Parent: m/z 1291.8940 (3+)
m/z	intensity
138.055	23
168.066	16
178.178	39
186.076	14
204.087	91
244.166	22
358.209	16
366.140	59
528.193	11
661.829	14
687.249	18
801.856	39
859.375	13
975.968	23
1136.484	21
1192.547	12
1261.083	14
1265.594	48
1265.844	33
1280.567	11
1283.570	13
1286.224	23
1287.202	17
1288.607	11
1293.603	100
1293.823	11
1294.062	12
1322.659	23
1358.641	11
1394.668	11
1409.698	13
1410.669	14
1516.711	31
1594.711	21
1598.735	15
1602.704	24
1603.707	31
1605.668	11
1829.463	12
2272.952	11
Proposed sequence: HDFIGEFTSTFQEMQEGTAN[Deamidated]PGQEMQWDC[Carbamidomethyl]INPK (speculative, 20%) / HDFIGEFTSTFQ[Deamidated]EMQEGTANPGQEMQWDC[Carbamidomethyl]INPK (speculative, 5%) / HDFIGEFTSTFQEMQ[Deamidated]EGTANPGQEMQWDC[Carbamidomethyl]INPK (speculative, 5%)
Too few site-determining ions to place the modification firmly.
Observed mass: 3872.660 Da
Identified fragments (best match): y(2) at 244.166 | y(3) at 358.209 | y(13) at 1602.704 | y(13)(2+) at 801.856 | y(14)(2+) at 859.375 | b(20)(2+) at 1136.484 | precursor-NH3(3+) at 1286.224 | y(13) M+1 at 1603.707

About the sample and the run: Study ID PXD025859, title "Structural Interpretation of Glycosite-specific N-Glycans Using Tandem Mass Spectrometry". Experimental condition: organism: Mus musculus; material: brain; treatment: untreated; extract: MAX glycopeptide enrichment. Protein cleavage by trypsin. Fragmentation was carried out by HCD, with Orbitrap Fusion Lumos as the instrument.